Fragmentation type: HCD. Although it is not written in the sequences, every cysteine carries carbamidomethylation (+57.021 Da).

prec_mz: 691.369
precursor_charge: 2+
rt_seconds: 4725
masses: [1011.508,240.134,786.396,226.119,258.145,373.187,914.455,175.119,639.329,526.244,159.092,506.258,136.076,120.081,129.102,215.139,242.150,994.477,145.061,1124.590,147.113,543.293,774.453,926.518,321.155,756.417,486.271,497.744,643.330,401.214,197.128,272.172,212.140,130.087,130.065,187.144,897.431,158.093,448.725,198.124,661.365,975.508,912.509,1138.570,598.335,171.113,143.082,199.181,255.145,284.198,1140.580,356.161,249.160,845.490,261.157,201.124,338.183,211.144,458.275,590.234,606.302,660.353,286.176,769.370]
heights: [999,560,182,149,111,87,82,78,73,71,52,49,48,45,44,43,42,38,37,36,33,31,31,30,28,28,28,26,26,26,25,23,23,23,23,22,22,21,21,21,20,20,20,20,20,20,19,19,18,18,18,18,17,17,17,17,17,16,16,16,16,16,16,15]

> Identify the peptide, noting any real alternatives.
(+43.01)-TLLPQFLGMYR (prob. 99%)

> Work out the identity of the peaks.
120.081	immonium F
136.076	immonium Y
145.061	b1
158.093	y1-NH3
171.113	internal LG
175.119	y1
198.124	internal PQ-CO
211.144	internal LP
226.119	internal PQ
240.134	b2-H2O
258.145	b2
261.157	internal FL
321.155	y2-NH3
338.183	y2
373.187	internal PQF
486.271	internal LPQF
497.744	y8-NH3 2+
506.258	y8 2+
526.244	y4
543.293	internal PQFLG
639.329	y5
769.370	y6-NH3
786.396	y6
897.431	y7-NH3
914.455	y7
994.477	y8-NH3
1011.508	y8
1124.590	y9

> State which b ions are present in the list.
b1 and b2.

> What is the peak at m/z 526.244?
The peak at m/z 526.244 is the ion y4, which here means the last 4 residues (GMYR), charge 1+.